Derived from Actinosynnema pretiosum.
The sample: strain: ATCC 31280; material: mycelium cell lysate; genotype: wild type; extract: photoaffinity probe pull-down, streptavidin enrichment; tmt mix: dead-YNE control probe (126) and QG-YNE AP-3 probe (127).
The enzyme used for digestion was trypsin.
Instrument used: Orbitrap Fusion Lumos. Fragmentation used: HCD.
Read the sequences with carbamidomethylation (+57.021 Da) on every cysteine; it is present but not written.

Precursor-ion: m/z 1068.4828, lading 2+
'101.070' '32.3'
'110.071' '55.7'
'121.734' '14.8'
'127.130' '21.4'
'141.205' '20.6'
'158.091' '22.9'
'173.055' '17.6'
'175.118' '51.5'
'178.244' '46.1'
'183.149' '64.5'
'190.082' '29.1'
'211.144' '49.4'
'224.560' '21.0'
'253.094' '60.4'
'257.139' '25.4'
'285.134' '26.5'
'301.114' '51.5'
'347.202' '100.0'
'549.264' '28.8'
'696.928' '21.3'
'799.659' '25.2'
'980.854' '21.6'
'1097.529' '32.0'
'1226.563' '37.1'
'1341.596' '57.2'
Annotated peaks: y3 (347.202), internal-PL-CO (183.149), internal-HD (253.094), y13 (1341.596), Imm-H (110.071), b3 (301.114), y1 (175.118), internal-PL (211.144), y12 (1226.563), Imm-Q (101.070), y11 (1097.529), y5 (549.264), internal-FH (285.134), internal-FH-CO (257.139), y1-NH3 (158.091), b2 (173.055)
Proposed sequence: DGQPLFHDESGYAGLSDTAR
Match probability: 90%
Lower-ranked matches: none close
Mods: none
Theoretical neutral mass: 2134.9556 Da
Mass error: -2.1 ppm
Matched intensity: 76%
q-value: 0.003
Organism: Actinosynnema pretiosum
Observed mass: 2134.951 Da
Residues the ladder does not order: D1-G2, P4-H7, S10-L15, S16-D17, T18-A19